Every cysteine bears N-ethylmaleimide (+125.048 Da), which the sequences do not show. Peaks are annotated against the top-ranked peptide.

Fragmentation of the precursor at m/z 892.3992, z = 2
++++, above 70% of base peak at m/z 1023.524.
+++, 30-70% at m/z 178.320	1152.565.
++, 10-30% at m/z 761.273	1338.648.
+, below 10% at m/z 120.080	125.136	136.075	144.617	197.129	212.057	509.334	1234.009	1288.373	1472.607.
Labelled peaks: 1023.524 y8, 1152.565 y9, 1338.648 y10, 761.273 b7, 120.080 F immonium, 136.075 Y immonium
Matches:
- DGSDAWEPFYEQALR	about even, 60%
Precursor neutral mass: 1782.784 Da

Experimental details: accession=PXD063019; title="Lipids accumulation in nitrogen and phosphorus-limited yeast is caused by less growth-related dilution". Organisms in this study: Yarrowia lipolytica and Rhodotorula toruloides. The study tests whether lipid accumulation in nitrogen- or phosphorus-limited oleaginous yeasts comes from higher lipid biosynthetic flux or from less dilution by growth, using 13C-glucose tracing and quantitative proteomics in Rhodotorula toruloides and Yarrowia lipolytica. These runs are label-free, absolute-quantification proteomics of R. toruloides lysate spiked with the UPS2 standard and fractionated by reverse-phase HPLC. The sample: strain: IFO0880; material: cells; method: label-free data-dependent acquisition, Orbitrap Fusion Lumos. Proteins were subjected to digestion with trypsin. Peptide fragmentation: HCD.